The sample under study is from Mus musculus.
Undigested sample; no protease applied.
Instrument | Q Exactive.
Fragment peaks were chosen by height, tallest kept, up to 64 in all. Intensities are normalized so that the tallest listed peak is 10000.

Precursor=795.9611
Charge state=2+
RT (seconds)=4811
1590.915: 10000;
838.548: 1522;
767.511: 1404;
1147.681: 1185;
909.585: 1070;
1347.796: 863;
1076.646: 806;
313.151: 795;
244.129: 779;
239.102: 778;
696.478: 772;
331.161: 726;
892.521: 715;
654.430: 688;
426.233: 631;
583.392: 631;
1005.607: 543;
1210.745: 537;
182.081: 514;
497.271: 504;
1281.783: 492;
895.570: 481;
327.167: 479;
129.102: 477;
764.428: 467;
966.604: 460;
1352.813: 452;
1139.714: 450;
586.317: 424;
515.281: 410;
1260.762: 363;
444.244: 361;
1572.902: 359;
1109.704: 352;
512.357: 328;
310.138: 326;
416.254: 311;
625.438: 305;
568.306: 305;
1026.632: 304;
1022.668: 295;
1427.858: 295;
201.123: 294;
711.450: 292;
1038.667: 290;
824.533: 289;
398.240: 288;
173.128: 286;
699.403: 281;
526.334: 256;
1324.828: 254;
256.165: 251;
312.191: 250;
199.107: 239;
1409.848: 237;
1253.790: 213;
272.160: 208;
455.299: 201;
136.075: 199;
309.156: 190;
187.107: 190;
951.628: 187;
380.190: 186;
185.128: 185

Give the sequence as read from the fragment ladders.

Neutral precursor mass: 1589.908 Da, from m/z 795.9611 at charge 2+.

From the C-terminus, the y series, with water plus one proton (19.018) as its origin:
y1 182.081: +163.063 = Y
y2 239.102: +57.021 = G
y3 310.138: +71.036 = A
y(n) 764.428: +454.290 = a gap (residues unknown)
y(n) 892.521: +128.093 = K
y(n) 1005.607: +113.086 = L/I
y(n) 1076.646: +71.039 = A
y(n) 1147.681: +71.035 = A
y(n) 1260.762: +113.081 = L/I
y(n) 1347.796: +87.034 = S
From the final y ion to the full peptide (MH+): 243.12 = a gap that may be D + K, or G + W, or R + S (this step gives no order)

b fragments, read from the N-terminus, starting with one proton (1.007):
b(n) 244.129: +243.122 = a gap that may be D + K, or R + S (this step gives no order)
b(n) 331.161: +87.032 = S
b(n) 444.244: +113.083 = L/I
b(n) 515.281: +71.037 = A
b(n) 586.317: +71.036 = A
b(n) 699.403: +113.086 = L/I
b(n) 1026.632: +327.229 = a gap (residues unknown)
b(n) 1139.714: +113.082 = L/I
b(n) 1210.745: +71.031 = A
b(n) 1281.783: +71.038 = A
b(n) 1352.813: +71.030 = A
b(n) 1409.848: +57.035 = G
Last b ion to MH+ minus water: 163.06 = Y

b 1026.632 plus y 764.428 differs from the neutral mass plus two protons by 199.14 = a gap that may be A + K (this step gives no order)

Putting the steps together: {243.122}SLAALK{199.14}LAAAGY. This is not a full sequence. L is written for L/I.

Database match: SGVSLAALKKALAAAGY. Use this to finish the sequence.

SGV weighs 243.122, for the gap of 243.122.
KA weighs 199.132, for the gap of 199.14.
The whole peptide comes to 1589.914 Da, against 1589.908 measured.

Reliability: very strong
Labelled peaks: Y immonium = 136.08; y1 = 182.08; y2 = 239.10; b3 = 244.13; internal-LAA = 256.17; internal-SLA = 272.16; y3 = 310.14; b4-H2O = 313.15; b4 = 331.16; b5-H2O = 426.23; b5 = 444.24; b6-H2O = 497.27; b6 = 515.28; b7-H2O = 568.31; b7 = 586.32; b8 = 699.40; y8 = 764.43; y9 = 892.52; y10 = 1005.61; b11 = 1026.63; y11 = 1076.65; b12 = 1139.71; y12 = 1147.68; b13 = 1210.75; a14 = 1253.79; y13 = 1260.76; b14 = 1281.78; a15 = 1324.83; y14 = 1347.80; b15 = 1352.81; b16 = 1409.85; precursor = 1590.92